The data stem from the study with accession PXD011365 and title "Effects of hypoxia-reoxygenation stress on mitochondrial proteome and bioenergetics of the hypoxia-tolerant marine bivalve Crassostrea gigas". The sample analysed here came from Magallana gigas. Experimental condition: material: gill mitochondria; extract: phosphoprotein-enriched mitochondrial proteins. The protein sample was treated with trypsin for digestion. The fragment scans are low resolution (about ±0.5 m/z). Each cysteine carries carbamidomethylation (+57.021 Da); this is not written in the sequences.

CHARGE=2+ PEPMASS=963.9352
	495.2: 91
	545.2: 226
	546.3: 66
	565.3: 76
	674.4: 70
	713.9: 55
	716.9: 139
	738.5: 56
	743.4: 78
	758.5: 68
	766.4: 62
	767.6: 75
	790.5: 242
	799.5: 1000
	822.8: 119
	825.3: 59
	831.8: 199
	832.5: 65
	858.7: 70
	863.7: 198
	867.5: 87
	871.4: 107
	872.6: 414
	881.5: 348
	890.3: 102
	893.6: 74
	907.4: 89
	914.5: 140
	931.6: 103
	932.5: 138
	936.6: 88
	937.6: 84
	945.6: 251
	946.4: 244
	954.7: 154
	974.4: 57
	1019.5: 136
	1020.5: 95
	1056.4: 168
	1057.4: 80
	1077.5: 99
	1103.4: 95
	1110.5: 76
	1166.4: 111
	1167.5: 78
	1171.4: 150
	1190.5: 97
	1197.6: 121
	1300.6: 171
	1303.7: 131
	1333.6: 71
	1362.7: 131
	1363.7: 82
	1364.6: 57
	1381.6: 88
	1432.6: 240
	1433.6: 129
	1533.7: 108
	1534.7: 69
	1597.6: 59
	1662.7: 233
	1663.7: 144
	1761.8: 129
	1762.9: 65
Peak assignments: 495.2 is y4 | 716.9 is b12++ | 767.6 is b13++ | 799.5 is y13++ | 831.8 is b14++ | 871.4 is b8 | 872.6 is b15-H2O++ | 881.5 is b15++ | 893.6 is y7 | 907.4 is y15++ | 1056.4 is y8 | 1057.4 is y8 13C | 1171.4 is y9 | 1190.5 is b10 | 1300.6 is y10 | 1303.7 is b11 | 1432.6 is b12 | 1433.6 is b12 13C | 1533.7 is b13 | 1534.7 is b13 13C | 1597.6 is y13 | 1662.7 is b14 | 1663.7 is b14 13C | 1761.8 is b15 | 1762.9 is b15 13C
Putative peptide: LSEPAEEDYRIETEVM(+15.99)
Conf.: 99%
Modified residues: oxidation on M16 | Monoisotopic mass: 1925.8564 Da | Precursor mass error: -0.3 ppm | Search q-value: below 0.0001 | Order taken from the database: S2-E3, P4-E6